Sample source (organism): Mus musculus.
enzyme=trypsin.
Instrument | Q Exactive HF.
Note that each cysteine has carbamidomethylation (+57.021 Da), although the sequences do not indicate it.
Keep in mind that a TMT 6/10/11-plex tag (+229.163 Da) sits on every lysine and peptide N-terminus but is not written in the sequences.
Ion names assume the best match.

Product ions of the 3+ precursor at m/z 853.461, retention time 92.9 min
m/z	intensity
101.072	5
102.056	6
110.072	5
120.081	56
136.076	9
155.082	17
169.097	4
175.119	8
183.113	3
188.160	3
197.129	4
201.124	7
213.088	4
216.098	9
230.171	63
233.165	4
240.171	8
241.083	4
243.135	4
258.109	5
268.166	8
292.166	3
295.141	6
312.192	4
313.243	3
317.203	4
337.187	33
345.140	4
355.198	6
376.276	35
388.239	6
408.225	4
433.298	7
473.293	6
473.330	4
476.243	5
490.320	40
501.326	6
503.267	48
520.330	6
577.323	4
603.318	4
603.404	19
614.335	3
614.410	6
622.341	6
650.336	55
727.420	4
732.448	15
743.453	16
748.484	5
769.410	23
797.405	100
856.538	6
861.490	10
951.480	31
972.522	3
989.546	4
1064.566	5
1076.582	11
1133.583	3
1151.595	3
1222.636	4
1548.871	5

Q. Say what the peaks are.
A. 376.276 -> y1 +K, 490.320 -> y2 +N, 603.404 -> y3 +I, 732.448 -> y4 +E, 861.490 -> y5 +E, 989.546 -> y6 +Q, 1076.582 -> y7 +S, 317.203 -> b1 +S, 388.239 -> b2 +A, 503.267 -> b3 +D, 650.336 -> b4 +F, 797.405 -> b5 +F, 951.480 -> b7 +PG, 1064.566 -> b8 +L, 1151.595 -> b9 +S, 1222.636 -> b10 +A, 473.293 -> y2-NH3, 972.522 -> y6-NH3, 1133.583 -> b9-H2O, 622.341 -> a4, 769.410 -> a5, 155.082 -> int. PG, 183.113 -> int. LS-H2O, 201.124 -> int. LS, 216.098 -> int. SQ, 243.135 -> int. EI, 258.109 -> int. QE, 268.166 -> int. PGL, 345.140 -> int. SQE, 355.198 -> int. PGLS, 101.072 -> immonium Q, 102.056 -> immonium E, 120.081 -> immonium F, 230.171 -> tag ion

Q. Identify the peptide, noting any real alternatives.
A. {"SADFFPGLSAFLSQEEINK": "very strong, 99%"}
Likely also present: SAILEILSSTVEDSGQYNCYIENASGK (4+), giving 433.298 -> y2, 501.326 -> b3, 520.330 -> y3, 614.410 -> b4, 743.453 -> b5, 856.538 -> b6